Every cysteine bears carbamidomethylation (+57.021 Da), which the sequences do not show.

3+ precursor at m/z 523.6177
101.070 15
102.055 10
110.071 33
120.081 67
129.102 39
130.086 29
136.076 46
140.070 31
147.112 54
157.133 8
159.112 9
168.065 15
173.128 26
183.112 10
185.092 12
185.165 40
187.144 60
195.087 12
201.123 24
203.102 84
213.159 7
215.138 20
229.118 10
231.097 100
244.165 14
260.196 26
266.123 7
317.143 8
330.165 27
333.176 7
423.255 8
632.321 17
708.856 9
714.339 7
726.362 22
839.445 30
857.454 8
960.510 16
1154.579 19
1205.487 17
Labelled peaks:
Imm-H	110.071
a2	187.144
b2	215.138
y7	726.362
y8	839.445
y11	1154.579
ID: TITVDSILSNAHAAR (confidence 0.90)
Modified residues: none | Error: -0.3 ppm | Matched intensity: 18% | Backbone bonds with an ion: 4 of 14 | Residues the ladder does not order: T1-I2, T3-V4, D5-I7, S9-R15

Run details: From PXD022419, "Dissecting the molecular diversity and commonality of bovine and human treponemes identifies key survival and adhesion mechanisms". The sample: material: cell pellet. Enzyme used for proteolysis: trypsin. The instrument was Q Exactive.